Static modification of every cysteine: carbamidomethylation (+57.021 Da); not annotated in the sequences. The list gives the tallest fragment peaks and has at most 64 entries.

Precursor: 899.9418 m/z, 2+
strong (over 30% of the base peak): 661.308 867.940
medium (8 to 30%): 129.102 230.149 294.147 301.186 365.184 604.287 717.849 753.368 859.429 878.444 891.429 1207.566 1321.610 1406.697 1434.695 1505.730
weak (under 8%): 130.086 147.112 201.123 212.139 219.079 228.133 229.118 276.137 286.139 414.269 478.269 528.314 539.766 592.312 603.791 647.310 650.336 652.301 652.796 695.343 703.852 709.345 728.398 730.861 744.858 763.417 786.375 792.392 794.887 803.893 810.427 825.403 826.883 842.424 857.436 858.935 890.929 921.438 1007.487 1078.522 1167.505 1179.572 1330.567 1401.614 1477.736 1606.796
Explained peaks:
| m/z | ion |
|---|---|
| 867.940 | parent-CH4SO²⁺ |
| 661.308 | b11²⁺ |
| 717.849 | b12²⁺ |
| 294.147 | y2 |
| 1505.730 | b13 |
| 753.368 | b13²⁺ |
| 878.444 | b7 |
| 604.287 | b10²⁺ |
| 1207.566 | b10 |
| 1321.610 | b11 |
| 230.149 | y2-CH4SO |
| 1434.695 | b12 |
| 365.184 | y3 |
| 1406.697 | a12 |
| 301.186 | y3-CH4SO |
| 129.102 | y1-H2O |
| 891.429 | parent-NH3²⁺ |
| 1477.736 | a13 |
| 810.427 | y14-CH4SO²⁺ |
| 1007.487 | b8 |
| 147.112 | y1 |
| 1078.522 | b9 |
| 652.796 | b11-NH3²⁺ |
| 842.424 | y14²⁺ |
| 650.336 | b5 |
| 539.766 | b9²⁺ |
| 763.417 | b6 |
| 414.269 | y4-CH4SO |
| 744.858 | b13-NH3²⁺ |
| 890.929 | parent-H2O²⁺ |
| 592.312 | y5 |
| 201.123 | a2 |
| 826.883 | b14²⁺ |
| 528.314 | y5-CH4SO |
| 857.436 | y8-CH4SO |
| 130.086 | y1-NH3 |
| 276.137 | y2-H2O |
| 652.301 | b11-H2O²⁺ |
| 1179.572 | a10 |
| 921.438 | y8 |
| 478.269 | y4 |
| 219.079 | internal AM[+15.9949] |
| 229.118 | b2 |
| 228.133 | internal NL |
| 792.392 | y7 |
Likeliest peptide: DLQHRLDEAENLAM[+15.9949]K
How sure: almost certain, 99%
Modifications: oxidation on M14
Formula: C74H123N23O27S
Theoretical neutral mass: 1797.8679 Da
Precursor mass error: +0.6 ppm
Bond coverage: 12 of 14
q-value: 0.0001
Observed mass: 1797.869 Da

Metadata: Species sampled: Danio rerio. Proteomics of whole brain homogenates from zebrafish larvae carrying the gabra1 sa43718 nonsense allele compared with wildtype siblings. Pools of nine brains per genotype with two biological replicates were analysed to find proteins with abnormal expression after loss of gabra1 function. Sample conditions: material: whole brain homogenate. Digested with trypsin. What were the spectra measured on? Q Exactive.